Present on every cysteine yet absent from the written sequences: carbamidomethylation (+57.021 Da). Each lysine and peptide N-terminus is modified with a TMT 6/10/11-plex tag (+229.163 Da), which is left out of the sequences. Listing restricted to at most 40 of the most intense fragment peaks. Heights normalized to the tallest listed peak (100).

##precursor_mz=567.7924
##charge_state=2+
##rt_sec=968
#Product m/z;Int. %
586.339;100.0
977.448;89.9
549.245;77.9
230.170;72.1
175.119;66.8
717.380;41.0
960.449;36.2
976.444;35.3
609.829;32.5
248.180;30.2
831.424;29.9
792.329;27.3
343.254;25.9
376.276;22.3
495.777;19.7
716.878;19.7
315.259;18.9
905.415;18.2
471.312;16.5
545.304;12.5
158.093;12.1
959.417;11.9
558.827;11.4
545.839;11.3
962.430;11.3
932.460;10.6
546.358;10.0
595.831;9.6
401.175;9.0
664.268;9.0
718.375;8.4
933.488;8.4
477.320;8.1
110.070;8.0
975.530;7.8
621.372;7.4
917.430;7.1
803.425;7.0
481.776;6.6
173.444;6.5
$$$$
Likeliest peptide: IQDMNER (confidence 0.99)
Mods: only the fixed ones
Calculated mass: 1133.5702 Da
Precursor neutral mass: 1133.570 Da
Residues the ladder does not order: none
Ions assigned: {"158.09": "y1-NH3", "175.12": "y1", "230.17": "intact tag", "315.26": "a1", "343.25": "b1", "401.18": "y3-NH3", "471.31": "b2", "549.25": "y4", "586.34": "b3", "664.27": "y5", "717.38": "b4", "792.33": "y6", "803.43": "a5", "831.42": "b5"}

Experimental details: Biological source: Arabidopsis thaliana. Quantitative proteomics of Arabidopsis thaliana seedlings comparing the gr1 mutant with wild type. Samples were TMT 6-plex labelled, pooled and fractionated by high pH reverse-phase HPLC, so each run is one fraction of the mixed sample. Sample details: material: seedling. Proteolysis was carried out with trypsin. Recorded with HCD fragmentation (instrument: Q Exactive).